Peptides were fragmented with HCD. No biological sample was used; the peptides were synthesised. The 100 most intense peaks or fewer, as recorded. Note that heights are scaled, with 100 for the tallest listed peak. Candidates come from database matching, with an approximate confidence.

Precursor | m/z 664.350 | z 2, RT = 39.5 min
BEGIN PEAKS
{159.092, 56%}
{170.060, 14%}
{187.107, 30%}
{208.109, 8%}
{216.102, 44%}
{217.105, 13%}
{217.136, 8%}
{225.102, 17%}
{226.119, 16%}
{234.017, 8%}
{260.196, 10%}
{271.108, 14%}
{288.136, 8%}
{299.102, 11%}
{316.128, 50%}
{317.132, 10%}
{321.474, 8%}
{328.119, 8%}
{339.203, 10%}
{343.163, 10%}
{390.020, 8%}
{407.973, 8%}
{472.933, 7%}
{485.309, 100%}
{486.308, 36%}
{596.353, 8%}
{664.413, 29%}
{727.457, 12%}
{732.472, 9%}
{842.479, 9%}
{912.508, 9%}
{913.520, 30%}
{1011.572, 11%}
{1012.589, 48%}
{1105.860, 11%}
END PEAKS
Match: WEVADLQPQLK selected as M+1 (prob. 0.85)
Bonds covered: 4 of 10
Measured neutral mass: 1326.685 Da (M+1 peak)
Annotated peaks: {"159.09": "immonium W", "226.12": "QP internal", "260.20": "y2", "288.14": "a2", "316.13": "b2", "317.13": "b2+i", "339.20": "LQP internal", "485.31": "y4", "486.31": "y4+i", "912.51": "y8", "1011.57": "y9"}